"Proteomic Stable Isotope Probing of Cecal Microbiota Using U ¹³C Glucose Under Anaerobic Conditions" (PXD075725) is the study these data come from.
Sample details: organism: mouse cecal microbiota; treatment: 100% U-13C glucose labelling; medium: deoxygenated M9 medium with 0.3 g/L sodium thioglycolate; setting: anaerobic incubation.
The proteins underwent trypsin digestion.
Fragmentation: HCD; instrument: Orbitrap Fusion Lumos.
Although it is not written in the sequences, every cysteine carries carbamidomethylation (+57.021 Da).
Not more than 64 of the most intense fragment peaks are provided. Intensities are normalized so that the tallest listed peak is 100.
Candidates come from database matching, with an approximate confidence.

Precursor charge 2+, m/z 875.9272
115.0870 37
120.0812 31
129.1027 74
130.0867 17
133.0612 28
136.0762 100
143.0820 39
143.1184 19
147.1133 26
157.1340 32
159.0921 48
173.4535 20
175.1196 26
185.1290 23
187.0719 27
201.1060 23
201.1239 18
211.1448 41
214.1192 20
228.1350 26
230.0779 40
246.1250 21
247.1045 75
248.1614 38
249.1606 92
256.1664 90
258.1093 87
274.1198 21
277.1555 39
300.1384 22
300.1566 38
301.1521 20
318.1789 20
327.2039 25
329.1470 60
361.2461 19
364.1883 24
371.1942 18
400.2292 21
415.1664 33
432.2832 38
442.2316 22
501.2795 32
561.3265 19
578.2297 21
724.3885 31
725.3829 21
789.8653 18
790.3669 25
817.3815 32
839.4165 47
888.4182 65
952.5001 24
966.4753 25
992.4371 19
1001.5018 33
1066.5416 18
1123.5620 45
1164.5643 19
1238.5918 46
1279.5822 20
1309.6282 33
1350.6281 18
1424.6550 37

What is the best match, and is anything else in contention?
AALADADGNIDYEALTK
P(correct): 99%

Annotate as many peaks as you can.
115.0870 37 a2
120.0812 31 none
129.1027 74 y1-H2O
130.0867 17 y1-NH3
133.0612 28 none
136.0762 100 imm. Y
143.0820 39 b2
143.1184 19 none
147.1133 26 y1
157.1340 32 none
159.0921 48 none
173.4535 20 none
175.1196 26 none
185.1290 23 none
187.0719 27 none
201.1060 23 none
201.1239 18 none
211.1448 41 none
214.1192 20 none
228.1350 26 none
230.0779 40 none
246.1250 21 none
247.1045 75 none
248.1614 38 y2
249.1606 92 none
256.1664 90 b3
258.1093 87 internal-ADA
274.1198 21 none
277.1555 39 none
300.1384 22 none
300.1566 38 internal-LAD
301.1521 20 none
318.1789 20 none
327.2039 25 b4
329.1470 60 none
361.2461 19 y3
364.1883 24 none
371.1942 18 internal-ALAD
400.2292 21 none
415.1664 33 none
432.2832 38 y4
442.2316 22 b5
501.2795 32 none
561.3265 19 y5
578.2297 21 none
724.3885 31 y6
725.3829 21 none
789.8653 18 none
790.3669 25 none
817.3815 32 none
839.4165 47 y7
888.4182 65 none
952.5001 24 y8
966.4753 25 none
992.4371 19 none
1001.5018 33 none
1066.5416 18 y9
1123.5620 45 y10
1164.5643 19 none
1238.5918 46 y11
1279.5822 20 none
1309.6282 33 y12
1350.6281 18 none
1424.6550 37 y13

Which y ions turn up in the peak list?
y1, y2, y3, y4, y5, y6, y7, y8, y9, y10, y11, y12 and y13.

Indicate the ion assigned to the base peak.
Assignment for m/z 136.0762: imm. Y, i.e. the immonium ion of tyrosine.

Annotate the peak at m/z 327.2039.
The ion b4 gives the peak at m/z 327.2039; it corresponds to the first 4 residues (AALA), charge 1+.

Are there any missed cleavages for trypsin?
No.